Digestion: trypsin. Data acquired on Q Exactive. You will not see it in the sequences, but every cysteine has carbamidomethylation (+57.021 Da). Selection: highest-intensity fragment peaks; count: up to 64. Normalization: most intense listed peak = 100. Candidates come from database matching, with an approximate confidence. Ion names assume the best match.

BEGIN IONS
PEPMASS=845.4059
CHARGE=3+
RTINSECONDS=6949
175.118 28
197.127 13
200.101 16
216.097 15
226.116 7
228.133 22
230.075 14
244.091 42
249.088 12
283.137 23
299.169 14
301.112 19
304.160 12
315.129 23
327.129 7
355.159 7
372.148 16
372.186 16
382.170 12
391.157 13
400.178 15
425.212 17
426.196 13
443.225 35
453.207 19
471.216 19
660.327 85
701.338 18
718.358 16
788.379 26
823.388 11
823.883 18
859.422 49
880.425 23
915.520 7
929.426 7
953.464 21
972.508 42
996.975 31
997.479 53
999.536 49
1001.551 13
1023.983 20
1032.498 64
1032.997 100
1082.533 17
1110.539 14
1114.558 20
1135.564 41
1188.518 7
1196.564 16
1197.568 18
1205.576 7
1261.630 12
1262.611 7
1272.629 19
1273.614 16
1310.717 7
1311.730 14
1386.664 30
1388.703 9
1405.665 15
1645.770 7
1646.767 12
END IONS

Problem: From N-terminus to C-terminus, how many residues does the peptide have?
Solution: It has 24 residues.

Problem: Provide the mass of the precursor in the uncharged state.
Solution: Neutral mass = 3 × (m/z − 1.00728) = 2533.196 Da.

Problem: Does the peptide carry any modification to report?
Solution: No modifications to list.

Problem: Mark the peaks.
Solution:
mz,ion
175.118,y1
200.101,b3
226.116,int QP
228.133,int GVA
230.075,int GDG
244.091,int AGD
301.112,int AGDG
304.160,y2
315.129,b4
372.148,b5
443.225,a6
453.207,b6-H2O
471.216,b6
660.327,y6
788.379,y7
823.388,y14^2
823.883,y14^2 isotope
859.422,y8
929.426,b18-NH3^2
953.464,y16^2
972.508,y9
996.975,y17^2
997.479,y17^2 isotope
1023.983,y18-NH3^2
1032.498,y18^2
1032.997,y18^2 isotope
1110.539,y20^2
1135.564,y10
1196.564,y22^2
1272.629,y11
1386.664,y12
1645.770,y14
1646.767,y14 isotope

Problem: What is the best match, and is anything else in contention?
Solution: AAGDGVASFLCVNHYIAQPASTER
ID confidence: very strong
Next best: -

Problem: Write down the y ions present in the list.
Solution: y1, y2, y6, y7, y8, y9, y10, y11, y12, y14, y16, y17, y18, y20 and y22.

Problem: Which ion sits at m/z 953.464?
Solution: m/z 953.464 is y16^2: the last 16 residues (FLCVNHYIAQPASTER), charge 2+.